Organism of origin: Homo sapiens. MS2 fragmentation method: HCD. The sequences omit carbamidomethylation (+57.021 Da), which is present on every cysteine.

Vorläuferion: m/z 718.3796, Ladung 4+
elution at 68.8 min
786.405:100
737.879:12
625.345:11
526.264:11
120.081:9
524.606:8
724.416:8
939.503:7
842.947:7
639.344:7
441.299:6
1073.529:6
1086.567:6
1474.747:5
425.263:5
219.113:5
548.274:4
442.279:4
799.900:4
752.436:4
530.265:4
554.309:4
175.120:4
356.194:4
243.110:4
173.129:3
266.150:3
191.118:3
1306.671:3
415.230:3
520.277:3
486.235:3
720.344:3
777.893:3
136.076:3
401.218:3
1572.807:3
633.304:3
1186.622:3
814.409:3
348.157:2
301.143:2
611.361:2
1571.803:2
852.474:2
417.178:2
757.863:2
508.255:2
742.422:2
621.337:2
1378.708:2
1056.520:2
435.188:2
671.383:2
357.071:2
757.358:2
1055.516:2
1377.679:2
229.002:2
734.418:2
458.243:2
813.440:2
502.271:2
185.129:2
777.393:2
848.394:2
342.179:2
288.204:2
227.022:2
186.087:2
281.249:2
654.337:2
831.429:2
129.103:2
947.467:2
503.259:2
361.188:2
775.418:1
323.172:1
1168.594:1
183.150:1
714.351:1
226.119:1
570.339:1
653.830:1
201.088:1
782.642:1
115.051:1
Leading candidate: FAESLPSVGGQIIPPAGYFSQVAEHIR (firm, 99%)
Mods: none
Theoretical neutral mass: 2869.4763 Da
Error: +4.5 ppm
Cleavages seen: 19 of 26
Neutral mass: 2869.489 Da
Marked peaks: {"internal GG": 115.051, "imm. F": 120.081, "imm. Y": 136.076, "y1": 175.120, "internal GQ": 186.087, "a2": 191.118, "internal AE": 201.088, "b2": 219.113, "internal PAG": 226.119, "internal GGQ": 243.110, "internal PPA": 266.150, "y2": 288.204, "internal PPAG": 323.172, "internal VGGQ": 342.179, "b3": 348.157, "internal GGQI": 356.194, "b4-H2O": 417.178, "y3": 425.263, "b4": 435.188, "internal PPAGY": 486.235, "a5": 520.277, "y14+++": 524.606, "internal PSVGGQ": 526.264, "b5-H2O": 530.265, "b5": 548.274, "y4": 554.309, "y5": 625.345, "internal PPAGYF": 633.304, "y11++": 653.830, "y11++ 13C": 654.337, "b7-H2O": 714.351, "y6": 724.416, "y13++": 737.879, "y14-H2O++": 777.393, "y14-NH3++": 777.893, "y14++": 786.405, "b8": 831.429, "y15++": 842.947, "y7": 852.474, "y8": 939.503, "b11-H2O": 1055.516, "b11-H2O 13C": 1056.520, "b11": 1073.529, "y9": 1086.567, "b12-H2O": 1168.594, "b12": 1186.622, "y11": 1306.671, "y13": 1474.747, "y14": 1571.803, "y14 13C": 1572.807}